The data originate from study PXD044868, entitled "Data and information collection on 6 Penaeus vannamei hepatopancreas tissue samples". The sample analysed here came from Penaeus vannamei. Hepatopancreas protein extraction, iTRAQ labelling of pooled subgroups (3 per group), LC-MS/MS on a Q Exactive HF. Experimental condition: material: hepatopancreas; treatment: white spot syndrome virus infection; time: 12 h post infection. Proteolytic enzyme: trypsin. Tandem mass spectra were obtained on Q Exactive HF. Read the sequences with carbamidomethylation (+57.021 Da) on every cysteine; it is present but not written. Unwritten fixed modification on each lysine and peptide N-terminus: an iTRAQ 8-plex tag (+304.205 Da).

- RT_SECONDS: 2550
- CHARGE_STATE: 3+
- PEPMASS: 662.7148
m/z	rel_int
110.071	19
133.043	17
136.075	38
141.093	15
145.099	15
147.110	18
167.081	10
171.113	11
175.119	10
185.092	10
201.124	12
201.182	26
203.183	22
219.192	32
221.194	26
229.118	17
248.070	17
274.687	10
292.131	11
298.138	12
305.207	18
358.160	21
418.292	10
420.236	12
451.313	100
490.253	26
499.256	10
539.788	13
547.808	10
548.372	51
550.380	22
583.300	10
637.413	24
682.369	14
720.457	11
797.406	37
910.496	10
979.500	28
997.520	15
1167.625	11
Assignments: imm(Y) = 136.075; internal-VA = 171.113; internal-IS = 201.124; internal-DI = 229.118; y2^2 = 274.687; b1 = 420.236; y1 = 451.313; y2 = 548.372; b2 = 583.300; b3 = 682.369; y4 = 720.457; b4 = 797.406; b5 = 910.496; b6-18 = 979.500; b6 = 997.520; b8 = 1167.625
Top candidate: DYVDISVAVATPK, probability 99%
PTMs: only the fixed ones
Theoretical neutral mass: 1985.1295 Da
Error: -3.5 ppm
Bond coverage: 10 of 12
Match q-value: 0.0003
From protein: Dihydrolipoyllysine-residue succinyltransferase component of 2-oxoglutarate dehydrogenase complex, mitochondrial (C7M84_002578, A0A3R7MC33)
Organism: Penaeus vannamei
Measured neutral mass: 1985.123 Da